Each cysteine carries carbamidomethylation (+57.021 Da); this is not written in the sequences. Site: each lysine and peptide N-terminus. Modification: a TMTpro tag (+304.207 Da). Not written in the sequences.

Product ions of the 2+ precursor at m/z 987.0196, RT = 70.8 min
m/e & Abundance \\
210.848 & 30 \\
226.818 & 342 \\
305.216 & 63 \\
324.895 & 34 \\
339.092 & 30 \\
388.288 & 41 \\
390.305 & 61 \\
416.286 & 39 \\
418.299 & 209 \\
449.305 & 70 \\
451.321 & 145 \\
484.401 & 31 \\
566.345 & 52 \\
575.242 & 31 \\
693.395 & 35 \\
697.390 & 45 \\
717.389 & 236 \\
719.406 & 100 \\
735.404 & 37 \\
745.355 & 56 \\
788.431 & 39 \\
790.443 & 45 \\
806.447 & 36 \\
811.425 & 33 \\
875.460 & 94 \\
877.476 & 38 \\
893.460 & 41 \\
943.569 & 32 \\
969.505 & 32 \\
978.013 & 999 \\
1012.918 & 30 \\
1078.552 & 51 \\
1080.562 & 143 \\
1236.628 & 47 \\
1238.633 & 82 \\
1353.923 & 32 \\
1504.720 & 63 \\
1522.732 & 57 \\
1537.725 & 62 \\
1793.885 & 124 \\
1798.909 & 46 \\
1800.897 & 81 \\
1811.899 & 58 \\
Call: IWDSSPATNMDK
Probability correct: 99%
Alternatives: n/a
Formula: C74[13C]14H139N17[15N]4O27S
Calculated mass: 1972.0221 Da
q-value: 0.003
From protein: Citrate synthase (B9G79_06715, A0A1Z3N722)
Species: Bdellovibrio bacteriovorus
Labelled peaks:
intact tag	305.216
a1	390.305
b1	418.299
y1	451.321
y2	566.345
y3	697.390
b3	719.406
b4-H2O	788.431
b4	806.447
y4	811.425
b5-H2O	875.460
b5	893.460
prec-H2O 2+	978.013
y7	1080.562
y9-H2O	1236.628
b11-H2O	1504.720
b11	1522.732
y11-H2O	1537.725

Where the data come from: The sample analysed here came from Bdellovibrio bacteriovorus HD100. Conditions of this sample: strain: HD100 and K-12 MG1655; material: cell pellet; genotype: wild type; medium: Ca/HEPES buffer. Cleavage enzyme: trypsin. Instrument: Orbitrap Fusion Lumos.